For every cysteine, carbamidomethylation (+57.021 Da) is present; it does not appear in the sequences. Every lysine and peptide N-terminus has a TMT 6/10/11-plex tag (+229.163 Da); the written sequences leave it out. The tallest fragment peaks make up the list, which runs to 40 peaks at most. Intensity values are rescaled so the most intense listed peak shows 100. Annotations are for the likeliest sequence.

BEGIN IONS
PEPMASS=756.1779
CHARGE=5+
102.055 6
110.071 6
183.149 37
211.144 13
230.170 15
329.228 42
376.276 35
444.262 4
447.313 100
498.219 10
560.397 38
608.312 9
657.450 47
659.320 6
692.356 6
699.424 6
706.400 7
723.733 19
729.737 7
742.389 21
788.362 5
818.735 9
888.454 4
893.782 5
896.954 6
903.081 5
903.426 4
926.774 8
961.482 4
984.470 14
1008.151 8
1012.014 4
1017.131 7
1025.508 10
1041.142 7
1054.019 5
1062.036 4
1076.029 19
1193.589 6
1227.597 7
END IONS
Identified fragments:
| m/z | ion |
|---|---|
| 376.276 | y1 +K |
| 447.313 | y2 +A |
| 560.397 | y3 +I |
| 657.450 | y4 +P |
| 329.228 | y4++ |
| 659.320 | b4 |
| 788.362 | b5 +E |
| 608.312 | b9++ |
| 692.356 | b11++ +PA |
| 896.954 | b15++ |
| 1025.508 | b18++ +AGE |
| 1076.029 | b19++ +T |
| 1017.131 | b27+++ |
| 1227.597 | b22-H3PO4++ |
| 183.149 | int PI-CO |
| 211.144 | int PI |
| 498.219 | int PGVED |
| 102.055 | immonium E |
| 110.071 | immonium H |
| 230.170 | tag ion |
Sequence: GENEETLGRPAQPPSAGETPHS(+79.97)PGVEDAPIAK [highly likely]
Molecular formula: C153[13C]8H257N42[15N]2O58P; Calculated monoisotopic mass: 3775.8460 Da; Share of listed intensity explained: 74%; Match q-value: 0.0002; Source protein: LIM domain and actin-binding protein 1 (Lima1, F1LR10); Order taken from the database: G1-E4, T6-R9, P10-A11, Q12-S15, A16-E18, P20-D27

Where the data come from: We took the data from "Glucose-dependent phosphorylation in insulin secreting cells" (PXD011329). The sample is from Rattus norvegicus. Enzyme used for proteolysis: trypsin. Analysis was carried out on LTQ Orbitrap Elite.